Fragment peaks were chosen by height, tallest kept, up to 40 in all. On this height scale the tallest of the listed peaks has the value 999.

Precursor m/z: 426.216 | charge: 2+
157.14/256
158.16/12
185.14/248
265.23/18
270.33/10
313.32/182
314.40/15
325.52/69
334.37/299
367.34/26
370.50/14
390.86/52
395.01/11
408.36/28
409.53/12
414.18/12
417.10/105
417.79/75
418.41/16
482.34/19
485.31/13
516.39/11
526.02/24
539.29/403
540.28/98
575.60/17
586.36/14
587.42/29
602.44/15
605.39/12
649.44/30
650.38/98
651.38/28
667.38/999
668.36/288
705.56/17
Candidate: AIQGDGYK
Certainty: almost certain
Mods: none
Molecular formula: C37H58N10O13
Share of listed intensity explained: 87%
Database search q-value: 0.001
Precursor neutral mass: 850.417 Da
Order taken from the database: G4-D5, G6-K8
Identified fragments: 667.38 (y6), 539.29 (y5), 334.37 (y6 2+), 668.36 (y6 iso1), 157.14 (a2), 185.14 (b2), 313.32 (b3), 417.10 (precursor-H2O 2+), 540.28 (y5 iso1), 650.38 (y6-NH3), 390.86 (y7 2+), 649.44 (y6-H2O), 651.38 (y6-NH3 iso1), 367.34 (y3)

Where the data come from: Species in the dataset: Bathymodiolus thermophilus and Bathymodiolus azoricus. Experimental condition: material: gill tissue. Enzymatic digestion was performed using trypsin. Low-resolution MS/MS; allow 0.5 m/z on fragment masses.